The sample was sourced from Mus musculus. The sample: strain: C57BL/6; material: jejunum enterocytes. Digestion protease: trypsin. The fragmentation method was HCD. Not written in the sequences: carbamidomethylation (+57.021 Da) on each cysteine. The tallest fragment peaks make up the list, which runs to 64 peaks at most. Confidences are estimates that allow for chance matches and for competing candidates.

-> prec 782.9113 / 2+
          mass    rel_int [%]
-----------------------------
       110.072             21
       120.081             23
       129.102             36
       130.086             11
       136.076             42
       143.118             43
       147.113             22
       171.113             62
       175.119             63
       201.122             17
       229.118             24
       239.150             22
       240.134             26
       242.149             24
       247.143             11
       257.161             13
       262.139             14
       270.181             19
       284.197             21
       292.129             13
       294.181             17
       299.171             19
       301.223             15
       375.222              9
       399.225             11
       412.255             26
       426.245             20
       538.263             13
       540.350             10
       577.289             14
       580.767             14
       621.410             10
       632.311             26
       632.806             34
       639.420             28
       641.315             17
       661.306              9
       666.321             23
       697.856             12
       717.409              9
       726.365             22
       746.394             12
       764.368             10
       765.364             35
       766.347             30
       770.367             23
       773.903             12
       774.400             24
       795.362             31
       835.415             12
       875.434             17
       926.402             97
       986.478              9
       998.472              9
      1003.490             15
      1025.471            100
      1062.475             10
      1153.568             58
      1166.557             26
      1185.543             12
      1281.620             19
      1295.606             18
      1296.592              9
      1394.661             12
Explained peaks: 175.119 (y1+) | 538.263 (y4+) | 666.321 (y5+) | 795.362 (y6+) | 926.402 (y7+) | 1025.471 (y8+) | 1153.568 (y9+) | 577.289 (y9++) | 1281.620 (y10+) | 641.315 (y10++) | 697.856 (y11++) | 726.365 (y12++) | 171.113 (b2+) | 284.197 (b3+) | 412.255 (b4+) | 540.350 (b5+) | 639.420 (b6+) | 632.311 (y10-H2O++) | 632.806 (y10-NH3++) | 621.410 (b6-H2O+) | 143.118 (a2+) | 773.903 (p-H2O++) | 774.400 (p-NH3++) | 242.149 (internal IQ) | 257.161 (internal QK) | 299.171 (internal GIQ) | 120.081 (immonium F)
Match: LGIQKVMEQTFDR - near certain
Formula: C68H113N19O21S
Error: +0.1 ppm
Matched intensity: 57%
Cleavages seen: 10 of 12
Organism: Mus musculus
Residues the ladder does not order: T10-D12